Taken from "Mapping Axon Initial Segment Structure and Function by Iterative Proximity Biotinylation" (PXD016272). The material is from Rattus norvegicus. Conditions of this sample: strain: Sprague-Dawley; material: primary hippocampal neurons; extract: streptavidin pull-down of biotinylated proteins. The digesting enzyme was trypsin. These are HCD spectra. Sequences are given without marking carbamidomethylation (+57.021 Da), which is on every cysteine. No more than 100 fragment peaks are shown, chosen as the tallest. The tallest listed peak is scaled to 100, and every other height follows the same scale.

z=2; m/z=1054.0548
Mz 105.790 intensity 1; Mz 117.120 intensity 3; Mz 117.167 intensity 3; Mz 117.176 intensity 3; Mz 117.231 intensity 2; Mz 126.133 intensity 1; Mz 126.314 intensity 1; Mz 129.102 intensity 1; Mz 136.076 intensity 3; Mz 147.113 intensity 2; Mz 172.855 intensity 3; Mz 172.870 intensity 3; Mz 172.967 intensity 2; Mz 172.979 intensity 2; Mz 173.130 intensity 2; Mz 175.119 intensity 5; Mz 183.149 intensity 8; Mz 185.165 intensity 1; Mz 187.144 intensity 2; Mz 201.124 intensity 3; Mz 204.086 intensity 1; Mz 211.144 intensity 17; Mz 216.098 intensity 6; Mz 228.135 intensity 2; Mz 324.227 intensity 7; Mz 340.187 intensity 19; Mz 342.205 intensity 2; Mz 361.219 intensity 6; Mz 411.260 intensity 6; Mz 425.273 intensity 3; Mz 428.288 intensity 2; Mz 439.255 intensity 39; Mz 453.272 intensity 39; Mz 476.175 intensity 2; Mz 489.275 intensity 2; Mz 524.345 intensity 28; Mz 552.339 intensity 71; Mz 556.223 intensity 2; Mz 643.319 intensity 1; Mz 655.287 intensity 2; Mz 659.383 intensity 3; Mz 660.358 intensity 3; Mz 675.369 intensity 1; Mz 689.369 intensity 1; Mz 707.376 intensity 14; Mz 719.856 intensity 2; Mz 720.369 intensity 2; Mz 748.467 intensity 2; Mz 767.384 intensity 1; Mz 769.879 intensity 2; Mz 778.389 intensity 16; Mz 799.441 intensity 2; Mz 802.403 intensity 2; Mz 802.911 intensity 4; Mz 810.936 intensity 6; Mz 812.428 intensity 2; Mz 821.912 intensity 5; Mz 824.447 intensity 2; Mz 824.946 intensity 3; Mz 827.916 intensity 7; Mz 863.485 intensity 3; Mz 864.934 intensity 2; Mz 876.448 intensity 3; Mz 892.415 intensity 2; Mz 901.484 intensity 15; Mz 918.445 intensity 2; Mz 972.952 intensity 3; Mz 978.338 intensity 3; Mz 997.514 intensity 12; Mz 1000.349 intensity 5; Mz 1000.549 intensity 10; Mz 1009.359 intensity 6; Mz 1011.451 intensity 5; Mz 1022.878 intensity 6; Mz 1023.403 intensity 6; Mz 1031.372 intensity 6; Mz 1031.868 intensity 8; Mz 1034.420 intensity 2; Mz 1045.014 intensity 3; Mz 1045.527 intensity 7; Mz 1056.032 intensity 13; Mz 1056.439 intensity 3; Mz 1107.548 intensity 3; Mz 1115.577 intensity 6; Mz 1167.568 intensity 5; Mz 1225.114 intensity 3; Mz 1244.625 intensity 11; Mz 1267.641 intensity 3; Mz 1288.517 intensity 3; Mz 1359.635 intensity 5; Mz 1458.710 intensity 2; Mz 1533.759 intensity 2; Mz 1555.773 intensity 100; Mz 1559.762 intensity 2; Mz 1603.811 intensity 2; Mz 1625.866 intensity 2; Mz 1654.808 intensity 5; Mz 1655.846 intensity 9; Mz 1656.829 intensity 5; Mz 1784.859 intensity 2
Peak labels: y_1 +R (175.119); y_3 +SV (361.219); y_4 +Q (489.275); y_6 +GL (659.383); y_9 +GAN (901.484); y_10 +V (1000.549); y_11 +D (1115.577); y_12 +E (1244.625); y_13 +D (1359.635); y_14 +V (1458.710); y_15 +P (1555.773); y_15^2 (778.389); y_16 +V (1654.808); y_16^2 (827.916); y_19^2 +PLE (997.514); b_2 +IP (211.144); b_3 +L (324.227); b_4 +E (453.272); b_5 +V (552.339); b_7 +PV (748.467); b_8 +D (863.485); b_10 +ED (1107.548); y_15-NH3^2 (769.879); a_2 (183.149); a_4 (425.273); a_5 (524.345); precursor-NH3^2 (1045.527); int QS (216.098); int VGA (228.135); int PLE (340.187); int LEV (342.205); int PLEV (439.255); int PVDED (556.223)
Sequence: IPLEVPVDEDVGANGLQSVR, probability 99%
Calculated mass: 2106.0957 Da
Mass error: -0.3 ppm
Share of listed intensity explained: 68%
Cleavages seen: 15 of 19
Taxon: Rattus norvegicus